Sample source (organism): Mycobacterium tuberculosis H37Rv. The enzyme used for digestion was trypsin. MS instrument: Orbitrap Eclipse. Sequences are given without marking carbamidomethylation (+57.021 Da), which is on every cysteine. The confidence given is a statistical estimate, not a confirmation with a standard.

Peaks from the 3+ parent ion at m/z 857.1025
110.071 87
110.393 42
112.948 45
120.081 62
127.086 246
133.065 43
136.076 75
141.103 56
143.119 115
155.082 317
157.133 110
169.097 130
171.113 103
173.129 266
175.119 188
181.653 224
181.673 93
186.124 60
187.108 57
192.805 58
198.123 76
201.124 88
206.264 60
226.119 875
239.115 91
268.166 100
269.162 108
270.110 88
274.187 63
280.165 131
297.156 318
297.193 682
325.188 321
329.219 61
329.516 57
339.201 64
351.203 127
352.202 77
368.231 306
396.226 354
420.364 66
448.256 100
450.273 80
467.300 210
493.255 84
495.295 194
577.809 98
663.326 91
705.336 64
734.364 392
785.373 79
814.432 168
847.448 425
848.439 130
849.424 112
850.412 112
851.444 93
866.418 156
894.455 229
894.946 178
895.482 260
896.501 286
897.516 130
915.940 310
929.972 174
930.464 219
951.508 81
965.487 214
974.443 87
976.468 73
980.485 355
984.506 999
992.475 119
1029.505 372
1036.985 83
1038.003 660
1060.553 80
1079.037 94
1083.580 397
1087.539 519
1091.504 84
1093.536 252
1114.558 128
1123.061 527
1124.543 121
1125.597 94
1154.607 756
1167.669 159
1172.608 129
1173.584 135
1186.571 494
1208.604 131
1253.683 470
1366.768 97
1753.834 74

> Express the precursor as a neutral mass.
2568.286 Da, obtained as 3 × (m/z − 1.00728).

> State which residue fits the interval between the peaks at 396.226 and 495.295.
The interval measures 99.069 and matches valine (V), residue mass 99.068.

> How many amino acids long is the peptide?
A total of 25 residues.

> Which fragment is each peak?
984.506 (y8), 226.119 (b3), 1154.607 (y10), 297.193 (a4), 1038.003 (y19++), 1123.061 (y21++), 1087.539 (y20++), 1253.683 (y11), 847.448 (y7), 1083.580 (y9), 734.364 (y6), 1029.505 (y19-NH3++), 980.485 (y18++), 396.226 (b5), 325.188 (b4), 155.082 (b2), 368.231 (a5), 173.129 (int. SL-CO), 127.086 (a2), 894.455 (y16++), 467.300 (a6), 495.295 (b6), 175.119 (y1), 929.972 (y17++), 814.432 (y15++), 169.097 (int. PA), 1172.608 (y22++), 1114.558 (y21-NH3++), 143.119 (int. AV-CO), 171.113 (int. AV), 268.166 (int. PAV), 577.809 (y10++), 1366.768 (y12), 1079.037 (y20-NH3++), 663.326 (y5), 201.124 (int. SL), 110.071 (Imm-H), 198.123 (a3), 339.201 (int. PAVA), 141.103 (int. PA-CO)

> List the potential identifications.
GPAVAVDTACSSSLVAVHLACQSLR
Estimated probability: 99%

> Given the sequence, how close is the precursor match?
Calc. m/z 857.1002, error +2.7 ppm.

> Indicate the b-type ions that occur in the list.
b2, b3, b4, b5 and b6.